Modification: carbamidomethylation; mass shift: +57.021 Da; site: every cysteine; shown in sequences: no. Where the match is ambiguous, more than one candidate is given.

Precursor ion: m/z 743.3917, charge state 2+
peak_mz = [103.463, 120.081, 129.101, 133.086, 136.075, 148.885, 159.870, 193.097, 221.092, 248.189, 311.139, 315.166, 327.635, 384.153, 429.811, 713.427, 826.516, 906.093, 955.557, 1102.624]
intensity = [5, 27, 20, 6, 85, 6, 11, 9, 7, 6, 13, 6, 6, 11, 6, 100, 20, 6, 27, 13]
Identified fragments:
ion	m/z
imm(F)	120.081
imm(Y)	136.075
a2+	193.097
b2+	221.092
internal YF	311.139
b3+	384.153
y7+	713.427
y8+	826.516
y9+	955.557
y10+	1102.624
Suggested sequence: GYYFEIPSIGAIR
Reliability: 0.90
Other contenders: none close
Modified residues: none | Theoretical neutral mass: 1484.7664 Da | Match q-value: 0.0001 | Observed mass: 1484.769 Da

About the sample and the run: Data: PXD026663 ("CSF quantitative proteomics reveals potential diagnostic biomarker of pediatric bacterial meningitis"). This sample is of Homo sapiens origin. Conditions of this sample: material: cerebrospinal fluid. The proteins had been digested by trypsin. Instrument = Q Exactive. These are deconvoluted peaks, so an ion of higher charge, the precursor included, can appear at its 1+ m/z.